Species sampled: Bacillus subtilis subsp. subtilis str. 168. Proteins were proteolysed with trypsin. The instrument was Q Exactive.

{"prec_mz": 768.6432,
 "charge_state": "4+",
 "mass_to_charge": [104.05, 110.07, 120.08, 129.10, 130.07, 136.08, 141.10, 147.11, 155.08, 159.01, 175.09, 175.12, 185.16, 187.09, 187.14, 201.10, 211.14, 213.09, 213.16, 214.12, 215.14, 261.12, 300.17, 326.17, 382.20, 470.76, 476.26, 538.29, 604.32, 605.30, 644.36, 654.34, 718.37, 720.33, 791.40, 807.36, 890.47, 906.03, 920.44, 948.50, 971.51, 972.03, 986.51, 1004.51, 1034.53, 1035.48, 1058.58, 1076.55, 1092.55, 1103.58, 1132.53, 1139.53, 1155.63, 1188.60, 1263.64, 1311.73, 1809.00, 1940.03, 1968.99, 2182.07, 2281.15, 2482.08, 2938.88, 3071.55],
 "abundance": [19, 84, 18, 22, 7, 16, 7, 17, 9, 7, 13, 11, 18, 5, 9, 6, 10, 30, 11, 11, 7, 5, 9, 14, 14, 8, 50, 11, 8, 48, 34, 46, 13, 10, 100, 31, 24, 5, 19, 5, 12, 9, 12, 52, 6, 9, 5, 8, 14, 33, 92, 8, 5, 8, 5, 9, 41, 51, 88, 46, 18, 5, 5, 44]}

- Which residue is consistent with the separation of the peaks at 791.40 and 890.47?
  Delta = 99.07; match: valine (V) (residue mass 99.07).

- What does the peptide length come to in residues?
  It has 27 residues.

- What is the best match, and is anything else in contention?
  RPM(ox)GPVHVNVPLREPLMPDLSDEPFGR (99%)

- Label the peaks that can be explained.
  - 104.05: Imm-M
- 110.07: Imm-H
- 120.08: Imm-F
- 155.08: internal GP
- 175.12: y1+
- 201.10: b3++
- 211.14: internal PL
- 213.09: internal PD
- 214.12: internal VN
- 326.17: internal PDL
- 476.26: y4+
- 605.30: y5+
- 654.34: b6+
- 720.33: y6+
- 791.40: b7+
- 807.36: y7+
- 890.47: b8+
- 920.44: y8+
- 1004.51: b9+
- 1034.53: y18++
- 1035.48: y9+
- 1076.55: b19++
- 1103.58: b10+
- 1132.53: y10+
- 1809.00: b16+
- 1940.03: b17+
- 1968.99: y17+
- 2281.15: y20+
- 3071.55: parent+